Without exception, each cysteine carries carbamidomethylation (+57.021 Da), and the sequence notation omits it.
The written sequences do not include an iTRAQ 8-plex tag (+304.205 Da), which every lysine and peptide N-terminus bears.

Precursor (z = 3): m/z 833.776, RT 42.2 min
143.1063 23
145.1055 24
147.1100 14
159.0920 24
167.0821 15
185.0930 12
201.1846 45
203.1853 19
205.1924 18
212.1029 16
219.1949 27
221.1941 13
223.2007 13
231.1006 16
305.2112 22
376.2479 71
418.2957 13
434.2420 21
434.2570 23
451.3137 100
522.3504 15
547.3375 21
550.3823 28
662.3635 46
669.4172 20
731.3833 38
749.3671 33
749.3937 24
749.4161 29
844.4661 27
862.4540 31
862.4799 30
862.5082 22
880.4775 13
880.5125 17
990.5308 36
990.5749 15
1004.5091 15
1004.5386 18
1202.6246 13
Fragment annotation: 451.31 (y(1)); 376.25 (b(1)); 159.09 (immonium W); 305.21 (cleaved tag); 669.42 (y(3)); 522.35 (y(2)); 1004.51 (b(7))
Peptide call: APETETAPSLWDVEFAK
Conf.: 0.85
Theoretical neutral mass: 2498.3154 Da
Intensity explained: 26%
Cleavages seen: 5 of 16
Protein's organism: Felis catus
Neutral mass: 2498.306 Da

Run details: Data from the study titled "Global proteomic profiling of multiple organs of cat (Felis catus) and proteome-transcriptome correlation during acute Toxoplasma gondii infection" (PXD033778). This sample is of Felis catus origin. Experimental condition: time: 7 days post-infection. For digestion, trypsin was used. Instrument for these spectra: TripleTOF 5600.